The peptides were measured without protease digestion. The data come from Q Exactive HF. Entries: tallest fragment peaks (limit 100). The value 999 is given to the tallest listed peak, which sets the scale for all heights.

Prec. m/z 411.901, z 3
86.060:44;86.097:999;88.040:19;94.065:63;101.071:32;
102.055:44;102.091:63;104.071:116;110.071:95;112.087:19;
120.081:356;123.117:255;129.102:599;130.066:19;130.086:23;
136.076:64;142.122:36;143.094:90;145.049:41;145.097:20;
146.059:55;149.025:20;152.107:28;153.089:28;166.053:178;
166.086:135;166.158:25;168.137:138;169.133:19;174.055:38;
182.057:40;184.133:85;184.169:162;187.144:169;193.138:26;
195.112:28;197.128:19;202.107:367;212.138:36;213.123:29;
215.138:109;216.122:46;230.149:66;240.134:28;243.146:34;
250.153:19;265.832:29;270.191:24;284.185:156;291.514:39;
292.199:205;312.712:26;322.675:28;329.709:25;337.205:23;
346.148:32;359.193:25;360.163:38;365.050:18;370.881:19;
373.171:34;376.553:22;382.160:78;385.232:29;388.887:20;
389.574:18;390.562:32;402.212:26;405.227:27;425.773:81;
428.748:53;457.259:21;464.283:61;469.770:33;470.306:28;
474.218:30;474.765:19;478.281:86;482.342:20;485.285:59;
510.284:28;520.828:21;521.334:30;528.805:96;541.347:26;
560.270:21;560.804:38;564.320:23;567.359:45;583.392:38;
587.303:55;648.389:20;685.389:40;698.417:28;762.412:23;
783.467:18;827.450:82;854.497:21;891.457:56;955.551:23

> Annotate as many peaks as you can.
86.097 (immonium L/I); 88.040 (immonium D); 102.055 (immonium E); 112.087 (immonium R-NH3); 166.053 (y1+); 187.144 (a2+); 197.128 (b2-H2O+); 215.138 (b2+); 359.193 (internal-TKE); 373.171 (internal-KED); 390.562 (parent-CH4SO+++); 428.748 (b7++); 469.770 (b8-NH3++); 470.306 (y4-CH4SO+); 474.218 (internal-TKED); 478.281 (b8++); 482.342 (internal-LRVL); 510.284 (y8++); 528.805 (y9-CH4SO++); 560.804 (y9++); 583.392 (y5-CH4SO+); 587.303 (b5+); 698.417 (y6-CH4SO+); 762.412 (y6+); 827.450 (y7-CH4SO+); 891.457 (y7+); 955.551 (b8+)

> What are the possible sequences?
LTKEDLRVLM(+15.99) 99%

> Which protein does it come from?
Protein S100-A10 (S100A10, P60903), residues 26 to 35.

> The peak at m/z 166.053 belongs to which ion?
m/z 166.053, ion y1+, the last residue (M), charge 1+.